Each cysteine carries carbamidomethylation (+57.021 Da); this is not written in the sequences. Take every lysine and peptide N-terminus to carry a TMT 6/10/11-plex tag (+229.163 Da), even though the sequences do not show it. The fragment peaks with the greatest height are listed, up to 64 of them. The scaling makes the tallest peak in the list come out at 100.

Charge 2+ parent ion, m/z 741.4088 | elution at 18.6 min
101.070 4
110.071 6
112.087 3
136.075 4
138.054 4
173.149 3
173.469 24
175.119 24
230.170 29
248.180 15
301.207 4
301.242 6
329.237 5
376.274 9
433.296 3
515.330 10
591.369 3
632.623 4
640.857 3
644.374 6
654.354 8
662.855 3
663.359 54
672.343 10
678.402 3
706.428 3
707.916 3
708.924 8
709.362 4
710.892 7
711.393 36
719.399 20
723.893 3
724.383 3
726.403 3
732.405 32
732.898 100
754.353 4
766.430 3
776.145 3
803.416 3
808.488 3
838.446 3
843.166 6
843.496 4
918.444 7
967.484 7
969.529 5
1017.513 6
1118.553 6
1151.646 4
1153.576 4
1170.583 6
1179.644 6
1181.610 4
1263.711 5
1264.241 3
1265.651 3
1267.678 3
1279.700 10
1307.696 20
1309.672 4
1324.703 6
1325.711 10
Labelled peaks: 101.070 -> Imm-Q; 112.087 -> Imm-R-NH3; 175.119 -> y1; 230.170 -> tag ion; 301.242 -> a1; 329.237 -> b1; 515.330 -> y4; 644.374 -> y5; 732.405 -> p-H2O++; 732.898 -> p-NH3++; 838.446 -> b6; 967.484 -> b7; 1151.646 -> a9; 1153.576 -> y10; 1179.644 -> b9; 1279.700 -> a10; 1307.696 -> b10
Sequences that fit:
* VGLTSEEVIQR, carrying a sodium ion in place of a proton (+21.982 Da) at an undetermined site 90%
Protein: Plasma membrane ATPase (CTHT_0008510, G0S027)
Location: 83-93

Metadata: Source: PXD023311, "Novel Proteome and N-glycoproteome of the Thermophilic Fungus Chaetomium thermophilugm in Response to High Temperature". The sample is from Thermochaetoides thermophila. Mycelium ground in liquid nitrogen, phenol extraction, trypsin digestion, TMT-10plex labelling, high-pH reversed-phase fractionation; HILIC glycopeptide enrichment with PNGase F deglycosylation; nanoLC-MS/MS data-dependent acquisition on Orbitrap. Sample details: strain: CGMCC 3.17990; material: mycelium; medium: CCM medium; time: 3 days growth; temperature: 30, 50 and 55 °C mixed in one TMT set; fraction: 13. Digestion: trypsin. Spectra from Q Exactive Plus, fragmentation method HCD.